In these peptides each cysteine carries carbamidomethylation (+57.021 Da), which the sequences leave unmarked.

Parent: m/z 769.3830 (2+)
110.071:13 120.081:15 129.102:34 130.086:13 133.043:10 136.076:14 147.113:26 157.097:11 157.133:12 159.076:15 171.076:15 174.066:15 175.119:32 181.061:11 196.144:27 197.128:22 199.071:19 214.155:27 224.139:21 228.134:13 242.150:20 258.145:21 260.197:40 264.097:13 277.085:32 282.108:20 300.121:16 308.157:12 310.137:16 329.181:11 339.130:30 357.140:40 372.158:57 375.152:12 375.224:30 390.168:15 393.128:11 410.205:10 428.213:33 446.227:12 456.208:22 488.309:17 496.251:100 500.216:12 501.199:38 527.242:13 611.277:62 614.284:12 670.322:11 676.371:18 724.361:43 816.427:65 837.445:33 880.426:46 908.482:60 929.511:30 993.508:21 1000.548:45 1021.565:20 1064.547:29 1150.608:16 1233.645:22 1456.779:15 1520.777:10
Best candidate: ESTGVAIGM[+15.9949]GMIDLK
Conf.: 0.98
Close rivals: n/a
Precursor mass error: -0.9 ppm | Backbone bonds with an ion: 9 of 14 | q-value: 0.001 | Order not fixed by the main ion series: E1-G4, G8-M9, G10-M11
Identified fragments:
110.071 13 ?
120.081 15 ?
129.102 34 y1-H2O
130.086 13 y1-NH3
133.043 10 ?
136.076 14 ?
147.113 26 y1
157.097 11 ?
157.133 12 ?
159.076 15 ?
171.076 15 ?
174.066 15 ?
175.119 32 ?
181.061 11 ?
196.144 27 ?
197.128 22 ?
199.071 19 b2-H2O
214.155 27 ?
224.139 21 ?
228.134 13 int(GVA)
242.150 20 int(AIG)
258.145 21 int(TGV)
260.197 40 y2
264.097 13 ?
277.085 32 ?
282.108 20 ?
300.121 16 b3-H2O
308.157 12 ?
310.137 16 ?
329.181 11 int(TGVA)
339.130 30 ?
357.140 40 b4-H2O
372.158 57 ?
375.152 12 b4
375.224 30 y3
390.168 15 ?
393.128 11 int(GM[+15.9949]GM)
410.205 10 ?
428.213 33 ?
446.227 12 ?
456.208 22 b5-H2O
488.309 17 y4
496.251 100 ?
500.216 12 ?
501.199 38 ?
527.242 13 b6-H2O
611.277 62 ?
614.284 12 ?
670.322 11 ?
676.371 18 y6
724.361 43 ?
816.427 65 y8-CH4SO
837.445 33 ?
880.426 46 y8
908.482 60 ?
929.511 30 y9-CH4SO
993.508 21 y9
1000.548 45 y10-CH4SO
1021.565 20 ?
1064.547 29 y10
1150.608 16 ?
1233.645 22 ?
1456.779 15 ?
1520.777 10 ?

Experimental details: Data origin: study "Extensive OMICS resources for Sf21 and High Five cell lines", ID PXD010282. The study covers Spodoptera frugiperda and Trichoplusia ni. The sample: strain: Sf21; material: cells; extract: tryptic peptides, high pH reversed-phase prefractionated; method: MaxQuant Andromeda peak list, HCD FTMS. For digestion, trypsin was used. Where isotope peaks gave a fragment's charge, it was converted to its singly charged m/z.